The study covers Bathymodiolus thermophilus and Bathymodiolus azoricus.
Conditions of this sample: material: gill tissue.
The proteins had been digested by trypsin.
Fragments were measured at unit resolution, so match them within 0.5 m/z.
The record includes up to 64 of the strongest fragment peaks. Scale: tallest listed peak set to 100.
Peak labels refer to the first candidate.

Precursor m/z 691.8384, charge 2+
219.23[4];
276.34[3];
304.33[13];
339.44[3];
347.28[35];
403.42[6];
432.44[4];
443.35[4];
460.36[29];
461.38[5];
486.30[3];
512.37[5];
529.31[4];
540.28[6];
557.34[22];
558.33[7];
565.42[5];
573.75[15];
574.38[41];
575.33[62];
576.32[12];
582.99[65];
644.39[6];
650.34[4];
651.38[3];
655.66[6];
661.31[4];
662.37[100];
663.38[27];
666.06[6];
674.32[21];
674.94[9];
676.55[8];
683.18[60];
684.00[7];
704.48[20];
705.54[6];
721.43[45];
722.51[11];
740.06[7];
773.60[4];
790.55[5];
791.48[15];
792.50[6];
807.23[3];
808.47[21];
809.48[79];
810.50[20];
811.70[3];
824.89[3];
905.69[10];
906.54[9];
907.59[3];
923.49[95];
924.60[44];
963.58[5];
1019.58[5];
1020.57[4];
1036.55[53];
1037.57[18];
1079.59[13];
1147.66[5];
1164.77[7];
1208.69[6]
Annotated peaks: b2 = 219.23 | y2 = 304.33 | b3 = 347.28 | y3 = 403.42 | a4 = 432.44 | y4 or b4 = 460.36 | b5-17 or y5-18 = 557.34 | b5 = 574.38 | y5 = 575.33 | y5 13C = 576.32 | y10(2+) = 582.99 | y6-18 = 644.39 | y6 = 662.37 | y6 13C = 663.38 | p-18(2+) = 683.18 | b6-17 = 704.48 | b6-17 13C = 705.54 | b6 = 721.43 | b6 13C = 722.51 | b7-18 = 790.55 | b7-17 = 791.48 | b7 = 808.47 | y7 = 809.48 | y7 13C = 810.50 | y8 = 923.49 | y8 13C = 924.60 | b9-17 = 963.58 | y9-17 = 1019.58 | y9-17 13C = 1020.57 | y9 = 1036.55 | y9 13C = 1037.57 | b10 = 1079.59 | y10-17 = 1147.66 | y10 = 1164.77 | b11 = 1208.69
What it could be:
1. AFQLNFSN(deam)GVER - 70%
Neutral mass: 1381.662 Da